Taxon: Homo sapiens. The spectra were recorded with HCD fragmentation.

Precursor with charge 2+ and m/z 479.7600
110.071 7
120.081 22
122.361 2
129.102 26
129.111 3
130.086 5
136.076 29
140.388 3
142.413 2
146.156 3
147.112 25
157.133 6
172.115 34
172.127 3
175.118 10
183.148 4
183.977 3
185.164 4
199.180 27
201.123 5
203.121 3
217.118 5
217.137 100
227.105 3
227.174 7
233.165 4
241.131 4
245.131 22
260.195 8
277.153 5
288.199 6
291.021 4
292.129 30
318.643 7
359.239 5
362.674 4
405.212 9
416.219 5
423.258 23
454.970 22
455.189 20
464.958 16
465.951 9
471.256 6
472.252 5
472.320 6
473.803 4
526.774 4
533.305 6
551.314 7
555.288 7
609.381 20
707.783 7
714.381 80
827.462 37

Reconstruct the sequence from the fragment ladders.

A neutral mass of 957.505 Da follows from the precursor at m/z 479.7600 with charge 2+.

y fragments, read from the C-terminus, starting with one water and one proton (19.018):
y1 147.112: +128.094 = K
y2 260.195: +113.083 = L/I
y3 423.258: +163.063 = Y
y4 551.314: +128.056 = Q
y5 714.381: +163.067 = Y
y6 827.462: +113.081 = L/I
From: last y ion; to: whole peptide (MH+); difference: 131.05 = M

The matched peptide is MLYQYLK, calculated mass 957.499 Da. The masses do not tell L from I, so that choice is not read from the ladders.

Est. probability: 90%
Peak labels:
m/z 129.102: y1-H2O
m/z 130.086: y1-NH3
m/z 136.076: Imm-Y
m/z 147.112: y1
m/z 217.137: a2
m/z 245.131: b2
m/z 260.195: y2
m/z 277.153: internal-LY
m/z 292.129: internal-YQ
m/z 405.212: internal-LYQ
m/z 423.258: y3
m/z 455.189: internal-YQY
m/z 533.305: y4-H2O
m/z 551.314: y4
m/z 714.381: y5
m/z 827.462: y6